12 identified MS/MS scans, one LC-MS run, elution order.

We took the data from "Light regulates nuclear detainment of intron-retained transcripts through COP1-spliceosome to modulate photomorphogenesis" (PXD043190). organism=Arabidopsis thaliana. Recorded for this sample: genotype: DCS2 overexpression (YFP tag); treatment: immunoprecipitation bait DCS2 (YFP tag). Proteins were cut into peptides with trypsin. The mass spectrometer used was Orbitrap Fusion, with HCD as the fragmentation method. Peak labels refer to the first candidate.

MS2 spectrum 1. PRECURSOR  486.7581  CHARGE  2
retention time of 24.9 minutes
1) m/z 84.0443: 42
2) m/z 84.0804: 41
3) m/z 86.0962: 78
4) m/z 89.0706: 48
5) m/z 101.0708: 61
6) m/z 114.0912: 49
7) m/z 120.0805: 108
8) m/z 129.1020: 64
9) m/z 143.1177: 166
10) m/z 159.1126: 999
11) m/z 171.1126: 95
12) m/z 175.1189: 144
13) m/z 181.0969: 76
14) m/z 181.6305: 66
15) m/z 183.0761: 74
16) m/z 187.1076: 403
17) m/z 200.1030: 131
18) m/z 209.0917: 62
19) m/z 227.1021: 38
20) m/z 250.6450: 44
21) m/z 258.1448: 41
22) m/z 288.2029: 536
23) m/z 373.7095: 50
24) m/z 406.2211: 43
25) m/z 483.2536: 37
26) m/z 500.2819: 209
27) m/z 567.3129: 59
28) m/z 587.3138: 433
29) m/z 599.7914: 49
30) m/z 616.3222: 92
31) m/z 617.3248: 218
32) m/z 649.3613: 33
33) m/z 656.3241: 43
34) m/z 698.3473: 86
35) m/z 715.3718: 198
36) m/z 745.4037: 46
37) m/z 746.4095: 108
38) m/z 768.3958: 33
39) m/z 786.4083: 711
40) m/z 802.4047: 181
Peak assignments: 175.1189 y1 +R; 288.2029 y2 +L; 500.2819 y4 +PD; 250.6450 y4^2+; 587.3138 y5 +S; 715.3718 y6 +Q; 786.4083 y7 +A; 187.1076 b2 +SV; 258.1448 b3 +A; 483.2536 y4-NH3; 698.3473 y6-NH3; 768.3958 y7-H2O; 159.1126 a2; 143.1177 int. VA-CO; 171.1126 int. VA; 200.1030 int. AQ; 84.0443 immonium Q-NH3; 86.0962 immonium L/I; 101.0708 immonium Q
Match: SVAQSPDLR (prob. 99%)
Mods: none; Precursor error: -2.0 ppm

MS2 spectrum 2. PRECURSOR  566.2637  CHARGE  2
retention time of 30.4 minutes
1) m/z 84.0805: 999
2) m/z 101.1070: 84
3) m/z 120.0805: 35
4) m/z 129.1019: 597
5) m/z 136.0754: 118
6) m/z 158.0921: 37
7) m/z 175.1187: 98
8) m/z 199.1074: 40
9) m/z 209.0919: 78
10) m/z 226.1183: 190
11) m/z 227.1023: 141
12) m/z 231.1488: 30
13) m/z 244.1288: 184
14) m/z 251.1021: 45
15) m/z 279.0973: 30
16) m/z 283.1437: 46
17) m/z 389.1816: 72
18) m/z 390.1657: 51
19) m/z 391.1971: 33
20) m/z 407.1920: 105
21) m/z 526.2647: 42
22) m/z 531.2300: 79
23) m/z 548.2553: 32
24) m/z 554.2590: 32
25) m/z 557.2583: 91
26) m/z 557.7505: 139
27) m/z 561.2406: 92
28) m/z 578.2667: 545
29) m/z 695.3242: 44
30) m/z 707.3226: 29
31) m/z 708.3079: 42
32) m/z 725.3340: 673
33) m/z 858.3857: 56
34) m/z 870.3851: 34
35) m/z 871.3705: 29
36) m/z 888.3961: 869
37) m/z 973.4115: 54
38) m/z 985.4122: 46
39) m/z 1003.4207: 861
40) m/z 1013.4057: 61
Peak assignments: 175.1187 y1 +R; 578.2667 y6; 725.3340 y7 +F; 888.3961 y8 +Y; 1003.4207 y9 +D; 244.1288 b2 +KD; 407.1920 b3 +Y; 554.2590 b4 +F; 158.0921 y1-NH3; 561.2406 y6-NH3; 707.3226 y7-H2O; 708.3079 y7-NH3; 870.3851 y8-H2O; 871.3705 y8-NH3; 985.4122 y9-H2O; 226.1183 b2-H2O; 227.1023 b2-NH3; 389.1816 b3-H2O; 390.1657 b3-NH3; 101.1070 a1; 526.2647 a4; 557.2583 p-H2O^2+; 557.7505 p-NH3^2+; 251.1021 int. DY-CO; 279.0973 int. DY; 84.0805 immonium K-NH3; 120.0805 immonium F; 136.0754 immonium Y
Match: KDYFGS[Dehydrated]GGYR (prob. 85%)
Mods: dehydration on S6; Precursor error: -1.5 ppm

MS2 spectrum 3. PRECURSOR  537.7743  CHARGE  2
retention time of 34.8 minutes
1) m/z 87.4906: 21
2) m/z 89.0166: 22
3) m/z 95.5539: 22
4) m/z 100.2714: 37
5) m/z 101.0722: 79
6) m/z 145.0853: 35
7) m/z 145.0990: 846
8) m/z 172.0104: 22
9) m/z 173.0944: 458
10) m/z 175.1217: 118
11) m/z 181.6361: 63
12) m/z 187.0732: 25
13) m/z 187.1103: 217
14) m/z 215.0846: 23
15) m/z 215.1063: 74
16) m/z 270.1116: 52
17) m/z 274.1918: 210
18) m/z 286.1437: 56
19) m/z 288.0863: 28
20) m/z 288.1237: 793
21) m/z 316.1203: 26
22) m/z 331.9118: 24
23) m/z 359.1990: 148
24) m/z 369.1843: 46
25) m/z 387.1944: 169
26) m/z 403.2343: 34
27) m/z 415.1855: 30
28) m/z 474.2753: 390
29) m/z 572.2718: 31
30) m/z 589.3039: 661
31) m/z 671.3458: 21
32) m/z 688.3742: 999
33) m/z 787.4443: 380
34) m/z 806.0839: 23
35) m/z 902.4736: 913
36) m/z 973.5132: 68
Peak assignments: 175.1217 y1 +R; 274.1918 y2 +V; 403.2343 y3 +E; 474.2753 y4 +A; 589.3039 y5 +D; 688.3742 y6 +V; 787.4443 y7 +V; 902.4736 y8 +D; 973.5132 y9 +A; 173.0944 b2 +TA; 288.1237 b3 +D; 387.1944 b4 +V; 572.2718 y5-NH3; 671.3458 y6-NH3; 270.1116 b3-H2O; 369.1843 b4-H2O; 145.0990 a2; 359.1990 a4; 187.0732 int. AD; 187.1103 int. DV-CO; 215.1063 int. DV; 286.1437 int. ADV; 316.1203 int. DAE
Match: TADVVDAEVR (prob. 99%)
Mods: none; Precursor error: -1.2 ppm

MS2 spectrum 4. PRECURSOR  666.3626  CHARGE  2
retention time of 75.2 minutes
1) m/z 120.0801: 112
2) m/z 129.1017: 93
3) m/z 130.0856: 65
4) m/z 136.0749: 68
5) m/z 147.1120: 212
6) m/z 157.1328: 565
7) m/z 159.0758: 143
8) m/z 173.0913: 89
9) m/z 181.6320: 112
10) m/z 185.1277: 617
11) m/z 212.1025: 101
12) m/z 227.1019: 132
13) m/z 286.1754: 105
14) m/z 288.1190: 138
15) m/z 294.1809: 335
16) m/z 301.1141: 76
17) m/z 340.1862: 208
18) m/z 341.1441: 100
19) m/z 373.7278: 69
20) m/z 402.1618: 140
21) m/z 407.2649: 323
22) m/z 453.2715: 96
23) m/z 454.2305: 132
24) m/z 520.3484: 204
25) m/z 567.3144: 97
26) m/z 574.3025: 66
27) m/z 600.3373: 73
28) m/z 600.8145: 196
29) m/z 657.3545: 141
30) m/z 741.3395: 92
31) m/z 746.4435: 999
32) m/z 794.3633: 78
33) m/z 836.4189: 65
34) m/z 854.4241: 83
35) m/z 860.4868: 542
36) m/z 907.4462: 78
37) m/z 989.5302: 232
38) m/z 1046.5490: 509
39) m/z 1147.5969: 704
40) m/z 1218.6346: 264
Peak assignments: 147.1120 y1 +K; 294.1809 y2 +F; 407.2649 y3 +L; 520.3484 y4 +I; 746.4435 y6 +PE; 373.7278 y6^2+; 860.4868 y7 +N; 989.5302 y8 +E; 1046.5490 y9 +G; 1147.5969 y10 +T; 574.3025 y10^2+; 1218.6346 y11 +A; 185.1277 b2 +IA; 286.1754 b3 +T; 129.1017 y1-H2O; 130.0856 y1-NH3; 600.8145 y11-H2O^2+; 454.2305 b5-H2O; 794.3633 b8-H2O; 907.4462 b9-H2O; 157.1328 a2; 657.3545 p-H2O^2+; 159.0758 int. TG; 173.0913 int. AT; 212.1025 int. NP; 227.1019 int. PE; 288.1190 int. TGE; 301.1141 int. GEN; 340.1862 int. PEI; 341.1441 int. ENP; 402.1618 int. TGEN; 453.2715 int. PEIL; 600.3373 int. PEILF; 120.0801 immonium F
Match: IATGENPEILFK (prob. 99%)
Mods: none; Precursor error: -2.0 ppm

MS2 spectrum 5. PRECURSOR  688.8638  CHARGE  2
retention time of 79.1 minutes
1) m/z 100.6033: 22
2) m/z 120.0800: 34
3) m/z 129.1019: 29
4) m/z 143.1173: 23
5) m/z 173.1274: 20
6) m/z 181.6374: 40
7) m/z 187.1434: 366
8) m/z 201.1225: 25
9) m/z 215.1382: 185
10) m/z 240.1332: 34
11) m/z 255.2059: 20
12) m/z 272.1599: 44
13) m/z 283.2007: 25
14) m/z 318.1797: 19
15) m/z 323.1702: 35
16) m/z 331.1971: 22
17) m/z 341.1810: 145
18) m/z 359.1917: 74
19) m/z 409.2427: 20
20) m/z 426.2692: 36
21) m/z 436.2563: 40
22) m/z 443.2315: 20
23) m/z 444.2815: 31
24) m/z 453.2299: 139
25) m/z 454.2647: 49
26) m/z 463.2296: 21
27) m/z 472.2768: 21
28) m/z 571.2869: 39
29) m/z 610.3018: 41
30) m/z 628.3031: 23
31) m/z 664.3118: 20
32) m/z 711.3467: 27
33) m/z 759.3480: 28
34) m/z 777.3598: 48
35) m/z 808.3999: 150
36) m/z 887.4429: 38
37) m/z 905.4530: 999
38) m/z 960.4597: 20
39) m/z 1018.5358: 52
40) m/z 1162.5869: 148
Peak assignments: 463.2296 y4; 610.3018 y5 +F; 711.3467 y6 +T; 808.3999 y7 +P; 905.4530 y8 +P; 453.2299 y8^2+; 1018.5358 y9 +L; 1162.5869 y11 +GS; 215.1382 b2 +TL; 272.1599 b3 +G; 359.1917 b4 +S; 472.2768 b5 +L; 129.1019 y1-H2O; 887.4429 y8-H2O; 341.1810 b4-H2O; 454.2647 b5-H2O; 187.1434 a2; 331.1971 a4; 444.2815 a5; 173.1274 int. SL-CO; 201.1225 int. SL; 409.2427 int. LPPT; 571.2869 int. PPTFQ; 628.3031 int. PPTFQG; 120.0800 immonium F
Match: TLGSLPPTFQGMK (prob. 99%)
Mods: none; Precursor error: -2.8 ppm

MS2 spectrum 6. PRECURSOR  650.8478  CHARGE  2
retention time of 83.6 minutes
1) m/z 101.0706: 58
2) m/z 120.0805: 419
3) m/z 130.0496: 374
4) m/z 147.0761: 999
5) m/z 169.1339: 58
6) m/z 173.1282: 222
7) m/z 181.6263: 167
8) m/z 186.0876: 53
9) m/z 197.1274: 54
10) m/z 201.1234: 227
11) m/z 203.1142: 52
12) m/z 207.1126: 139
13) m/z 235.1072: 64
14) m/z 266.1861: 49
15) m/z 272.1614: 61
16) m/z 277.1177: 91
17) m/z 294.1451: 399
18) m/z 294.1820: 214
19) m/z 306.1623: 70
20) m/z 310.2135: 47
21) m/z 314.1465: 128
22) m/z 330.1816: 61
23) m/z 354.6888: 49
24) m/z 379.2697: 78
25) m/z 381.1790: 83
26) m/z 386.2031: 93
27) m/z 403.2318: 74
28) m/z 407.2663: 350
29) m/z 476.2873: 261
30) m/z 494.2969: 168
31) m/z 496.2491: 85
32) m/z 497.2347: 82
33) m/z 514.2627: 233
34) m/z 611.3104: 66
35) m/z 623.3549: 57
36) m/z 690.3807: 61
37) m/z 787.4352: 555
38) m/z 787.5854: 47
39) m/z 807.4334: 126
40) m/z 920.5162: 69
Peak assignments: 147.0761 y1 +Q; 294.1451 y2 +F; 381.1790 y3 +S; 690.3807 y6 +PVI; 787.4352 y7 +P; 201.1234 b2 +TV; 272.1614 b3 +A; 386.2031 b4 +N; 514.2627 b5 +Q; 611.3104 b6 +P; 807.4334 b8 +PV; 920.5162 b9 +I; 130.0496 y1-NH3; 277.1177 y2-NH3; 496.2491 b5-H2O; 497.2347 b5-NH3; 173.1282 a2; 169.1339 int. PV-CO; 186.0876 int. AN; 197.1274 int. PV; 207.1126 int. SF-CO; 235.1072 int. SF; 294.1820 int. PPV; 310.2135 int. PVI; 314.1465 int. ANQ; 407.2663 int. PPVI; 494.2969 int. PPVIS; 101.0706 immonium Q; 120.0805 immonium F
Match: TVANQPPVISFQ (prob. 99%)
Mods: none; Precursor error: -1.0 ppm

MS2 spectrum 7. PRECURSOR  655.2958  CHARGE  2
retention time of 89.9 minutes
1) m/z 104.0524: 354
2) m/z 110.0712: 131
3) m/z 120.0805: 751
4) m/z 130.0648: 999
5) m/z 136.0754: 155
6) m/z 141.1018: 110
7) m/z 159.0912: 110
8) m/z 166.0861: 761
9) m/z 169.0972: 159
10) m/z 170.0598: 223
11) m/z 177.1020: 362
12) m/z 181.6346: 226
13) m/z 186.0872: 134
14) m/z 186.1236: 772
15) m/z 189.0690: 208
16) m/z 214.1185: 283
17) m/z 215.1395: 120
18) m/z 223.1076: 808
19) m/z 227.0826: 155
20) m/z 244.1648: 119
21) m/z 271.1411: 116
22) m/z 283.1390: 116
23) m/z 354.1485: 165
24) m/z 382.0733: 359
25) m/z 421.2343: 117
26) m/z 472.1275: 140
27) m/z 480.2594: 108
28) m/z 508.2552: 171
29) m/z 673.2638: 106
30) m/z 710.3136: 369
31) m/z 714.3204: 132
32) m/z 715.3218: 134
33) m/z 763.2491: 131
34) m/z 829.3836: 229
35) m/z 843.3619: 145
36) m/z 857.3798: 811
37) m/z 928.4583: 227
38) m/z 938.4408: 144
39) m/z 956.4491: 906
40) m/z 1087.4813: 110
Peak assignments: 166.0861 y1 +F; 223.1076 y2 +G; 354.1485 y3 +M; 715.3218 y6 +DFV; 508.2552 b5; 710.3136 b7 +SD; 857.3798 b8 +F; 956.4491 b9 +V; 1087.4813 b10 +M; 938.4408 b9-H2O; 480.2594 a5; 829.3836 a8; 928.4583 a9; 189.0690 int. MG; 104.0524 immonium M; 110.0712 immonium H; 120.0805 immonium F
Match: IADAHSDFVMGF (prob. 99%)
Mods: none; Precursor error: -2.9 ppm

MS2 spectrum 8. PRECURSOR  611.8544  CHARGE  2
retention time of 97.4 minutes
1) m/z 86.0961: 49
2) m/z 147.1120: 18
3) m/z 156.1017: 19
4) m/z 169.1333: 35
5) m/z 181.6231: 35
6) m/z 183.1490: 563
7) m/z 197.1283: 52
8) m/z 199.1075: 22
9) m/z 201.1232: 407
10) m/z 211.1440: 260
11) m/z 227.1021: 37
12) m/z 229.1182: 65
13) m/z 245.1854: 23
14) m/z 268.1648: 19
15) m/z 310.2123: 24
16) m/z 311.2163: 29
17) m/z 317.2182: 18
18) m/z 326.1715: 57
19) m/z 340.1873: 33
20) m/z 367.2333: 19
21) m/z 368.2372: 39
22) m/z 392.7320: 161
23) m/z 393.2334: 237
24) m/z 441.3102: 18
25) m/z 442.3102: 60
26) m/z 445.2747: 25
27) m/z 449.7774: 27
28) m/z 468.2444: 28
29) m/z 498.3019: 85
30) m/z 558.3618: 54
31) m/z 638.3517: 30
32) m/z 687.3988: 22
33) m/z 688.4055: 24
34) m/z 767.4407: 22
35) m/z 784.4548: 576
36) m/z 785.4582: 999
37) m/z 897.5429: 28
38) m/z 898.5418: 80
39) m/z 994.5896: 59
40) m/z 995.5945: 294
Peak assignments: 147.1120 y1 +K; 317.2182 y3 +GL; 445.2747 y4 +Q; 558.3618 y5 +L; 687.3988 y6 +E; 784.4548 y7 +P; 392.7320 y7^2+; 897.5429 y8 +L; 994.5896 y9 +P; 229.1182 b2 +DI; 326.1715 b3 +P; 201.1232 a2; 340.1873 int. LPE; 468.2444 int. PELQ; 638.3517 int. PELQGL; 86.0961 immonium L/I
Match: DIPLPELQGLK (prob. 99%)
Mods: none; Precursor error: -2.2 ppm

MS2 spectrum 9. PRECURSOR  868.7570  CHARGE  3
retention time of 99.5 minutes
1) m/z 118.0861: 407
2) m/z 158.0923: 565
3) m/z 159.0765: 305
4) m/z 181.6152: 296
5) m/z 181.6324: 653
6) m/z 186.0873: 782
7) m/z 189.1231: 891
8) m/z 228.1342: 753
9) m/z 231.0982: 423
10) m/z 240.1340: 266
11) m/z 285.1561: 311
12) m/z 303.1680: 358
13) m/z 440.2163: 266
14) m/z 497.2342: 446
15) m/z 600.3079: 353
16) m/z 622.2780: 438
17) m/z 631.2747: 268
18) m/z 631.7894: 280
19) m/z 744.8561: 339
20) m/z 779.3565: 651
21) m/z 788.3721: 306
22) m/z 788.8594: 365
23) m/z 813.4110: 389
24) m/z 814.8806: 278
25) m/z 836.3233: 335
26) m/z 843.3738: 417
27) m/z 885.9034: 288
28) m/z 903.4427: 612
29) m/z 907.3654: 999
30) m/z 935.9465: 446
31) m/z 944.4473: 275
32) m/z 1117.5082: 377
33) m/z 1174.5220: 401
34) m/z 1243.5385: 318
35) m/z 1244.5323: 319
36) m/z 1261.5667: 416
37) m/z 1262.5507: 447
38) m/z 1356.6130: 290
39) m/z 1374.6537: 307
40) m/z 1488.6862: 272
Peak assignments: 118.0861 y1 +V; 189.1231 y2 +A; 303.1680 y3 +N; 159.0765 b2 +SA; 836.3233 b7; 907.3654 b8 +A; 1117.5082 b10 +PL; 1174.5220 b11 +G; 1261.5667 b12 +S; 631.2747 b12^2+; 1374.6537 b13 +L; 1488.6862 b14 +N; 744.8561 b14^2+; 788.3721 b15^2+ +S; 944.4473 b19^2+; 285.1561 y3-H2O; 1243.5385 b12-H2O; 622.2780 b12-H2O^2+; 1356.6130 b13-H2O; 779.3565 b15-H2O^2+; 885.9034 b18-H2O^2+; 935.9465 b19-NH3^2+; 158.0923 int. NA-CO; 186.0873 int. NA; 228.1342 int. LN; 231.0982 int. TE; 1244.5323 b12-H2O M+1
Match: SAEYM[Oxidation]THAPLGSLNSVGGVATEINAV (prob. 99%)
Mods: oxidation on M5; Precursor error: -1.8 ppm

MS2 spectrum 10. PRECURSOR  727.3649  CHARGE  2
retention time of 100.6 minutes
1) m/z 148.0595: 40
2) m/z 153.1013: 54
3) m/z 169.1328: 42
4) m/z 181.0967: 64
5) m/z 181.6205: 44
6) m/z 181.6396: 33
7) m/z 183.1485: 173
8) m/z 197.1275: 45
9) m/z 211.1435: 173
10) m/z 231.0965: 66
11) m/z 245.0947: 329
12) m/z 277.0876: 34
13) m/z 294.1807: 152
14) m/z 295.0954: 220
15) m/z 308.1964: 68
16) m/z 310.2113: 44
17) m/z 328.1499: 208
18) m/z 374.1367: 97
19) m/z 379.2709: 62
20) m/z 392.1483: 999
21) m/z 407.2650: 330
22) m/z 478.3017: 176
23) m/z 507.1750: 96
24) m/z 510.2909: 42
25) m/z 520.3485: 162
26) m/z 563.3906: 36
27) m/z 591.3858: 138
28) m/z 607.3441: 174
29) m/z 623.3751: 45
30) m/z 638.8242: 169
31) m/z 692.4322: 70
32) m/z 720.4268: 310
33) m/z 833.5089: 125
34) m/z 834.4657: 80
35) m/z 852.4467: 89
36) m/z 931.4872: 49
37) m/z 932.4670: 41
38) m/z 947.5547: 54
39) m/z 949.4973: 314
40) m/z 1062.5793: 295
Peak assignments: 148.0595 y1 +E; 295.0954 y2 +M[Oxidation]; 392.1483 y3 +P; 507.1750 y4 +D; 211.1435 b2 +IP; 308.1964 b3 +P; 407.2650 b4 +V; 520.3485 b5 +L; 591.3858 b6 +A; 720.4268 b7 +E; 833.5089 b8 +L; 947.5547 b9 +N; 1062.5793 b10 +D; 231.0965 y2-CH4SO; 277.0876 y2-H2O; 328.1499 y3-CH4SO; 374.1367 y3-H2O; 183.1485 a2; 379.2709 a4; 563.3906 a6; 692.4322 a7; 169.1328 int. PV-CO; 197.1275 int. PV; 245.0947 int. PM[Oxidation]; 294.1807 int. PPV; 310.2113 int. PVL; 478.3017 int. PPVLA; 510.2909 int. PVLAE; 607.3441 int. PPVLAE; 623.3751 int. PVLAEL
Match: IPPVLAELNDPM[Oxidation]E (prob. 99%)
Mods: oxidation on M12; Precursor error: -1.2 ppm

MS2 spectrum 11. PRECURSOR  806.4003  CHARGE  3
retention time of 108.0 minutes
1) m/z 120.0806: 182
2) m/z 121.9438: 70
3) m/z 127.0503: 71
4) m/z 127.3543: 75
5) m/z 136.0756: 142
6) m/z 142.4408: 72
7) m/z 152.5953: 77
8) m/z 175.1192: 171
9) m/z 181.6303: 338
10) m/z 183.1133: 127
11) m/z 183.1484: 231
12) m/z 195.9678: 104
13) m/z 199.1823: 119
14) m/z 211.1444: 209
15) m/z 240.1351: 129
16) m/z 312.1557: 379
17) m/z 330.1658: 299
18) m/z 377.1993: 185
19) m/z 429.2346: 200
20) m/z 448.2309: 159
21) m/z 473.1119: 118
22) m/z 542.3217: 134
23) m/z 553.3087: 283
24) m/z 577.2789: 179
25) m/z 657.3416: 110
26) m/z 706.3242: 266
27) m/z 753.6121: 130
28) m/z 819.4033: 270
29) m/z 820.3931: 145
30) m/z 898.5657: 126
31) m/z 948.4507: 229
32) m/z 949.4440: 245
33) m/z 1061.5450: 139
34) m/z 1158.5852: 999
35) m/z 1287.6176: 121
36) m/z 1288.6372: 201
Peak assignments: 175.1192 y1 +R; 377.1993 y3 +AM; 448.2309 y4 +A; 577.2789 y5 +E; 706.3242 y6 +E; 819.4033 y7 +I; 948.4507 y8 +E; 1061.5450 y9 +L; 1158.5852 y10 +P; 1287.6176 y11 +E; 330.1658 b3 +DTI; 429.2346 b4 +V; 542.3217 b5 +L; 312.1557 b3-H2O; 183.1484 int. PL-CO; 211.1444 int. PL
Match: DTIVLSTGENVEPLEIEEAAMR isolated at M+1 (prob. 99%)
Mods: none

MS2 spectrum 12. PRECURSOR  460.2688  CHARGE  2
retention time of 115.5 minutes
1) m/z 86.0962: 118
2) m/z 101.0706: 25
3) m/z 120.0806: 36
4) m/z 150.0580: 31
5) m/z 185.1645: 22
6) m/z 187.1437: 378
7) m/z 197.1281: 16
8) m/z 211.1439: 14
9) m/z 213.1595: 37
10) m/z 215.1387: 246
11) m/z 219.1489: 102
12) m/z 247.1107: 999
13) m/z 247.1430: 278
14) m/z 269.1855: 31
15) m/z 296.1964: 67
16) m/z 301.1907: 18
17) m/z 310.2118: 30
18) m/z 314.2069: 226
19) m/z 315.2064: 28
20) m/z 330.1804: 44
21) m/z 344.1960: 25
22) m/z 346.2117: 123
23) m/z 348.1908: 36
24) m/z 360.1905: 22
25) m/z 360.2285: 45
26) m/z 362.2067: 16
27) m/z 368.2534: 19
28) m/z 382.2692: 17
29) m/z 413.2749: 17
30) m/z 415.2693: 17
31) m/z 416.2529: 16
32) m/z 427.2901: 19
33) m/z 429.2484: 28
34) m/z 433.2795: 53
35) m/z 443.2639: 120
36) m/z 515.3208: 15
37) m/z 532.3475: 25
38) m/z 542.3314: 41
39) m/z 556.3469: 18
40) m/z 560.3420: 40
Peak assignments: 150.0580 y1 +M; 247.1107 y2 +P; 360.1905 y3 +L; 215.1387 b2 +TL; 314.2069 b3 +V; 560.3420 b5 +FV; 197.1281 b2-H2O; 296.1964 b3-H2O; 443.2639 b4-H2O; 542.3314 b5-H2O; 187.1437 a2; 532.3475 a5; 185.1645 int. LV-CO; 211.1439 int. LP; 213.1595 int. LV; 219.1489 int. VF-CO; 247.1430 int. VF; 310.2118 int. VLP; 346.2117 int. VFV; 360.2285 int. LVF; 86.0962 immonium L/I; 120.0806 immonium F
Match: TLVFVLPM (prob. 95%)
Mods: none; Precursor error: -2.0 ppm